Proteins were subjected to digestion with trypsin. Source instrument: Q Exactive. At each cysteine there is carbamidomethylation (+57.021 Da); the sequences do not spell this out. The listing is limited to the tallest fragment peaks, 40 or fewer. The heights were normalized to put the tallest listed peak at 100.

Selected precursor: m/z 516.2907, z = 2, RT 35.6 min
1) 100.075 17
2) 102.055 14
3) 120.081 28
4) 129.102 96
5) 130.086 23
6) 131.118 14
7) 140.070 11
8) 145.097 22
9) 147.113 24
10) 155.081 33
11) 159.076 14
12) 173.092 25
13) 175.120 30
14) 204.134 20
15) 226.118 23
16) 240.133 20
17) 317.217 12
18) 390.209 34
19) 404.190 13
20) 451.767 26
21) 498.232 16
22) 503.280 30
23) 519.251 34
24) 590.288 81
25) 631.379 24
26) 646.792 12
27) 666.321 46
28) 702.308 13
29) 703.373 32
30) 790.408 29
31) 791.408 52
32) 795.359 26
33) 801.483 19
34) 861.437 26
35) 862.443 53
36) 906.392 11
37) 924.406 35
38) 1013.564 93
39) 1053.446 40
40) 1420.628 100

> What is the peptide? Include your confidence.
{"ETGIKGELGK": "99%"}

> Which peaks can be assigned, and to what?
102.06 [a1]; 129.10 [y1-H2O]; 130.09 [y1-NH3]; 147.11 [y1]; 204.13 [y2]; 317.22 [y3]; 451.77 [y9++]; 503.28 [y5]; 631.38 [y6]; 801.48 [y8]
Further peaks fit a co-eluting peptide: ATASLSVNDR [z=2] - 173.09 [b2]; 175.12 [y1]; 404.19 [y3]; 590.29 [y5]; 703.37 [y6]; 790.41 [y7]; 861.44 [y8]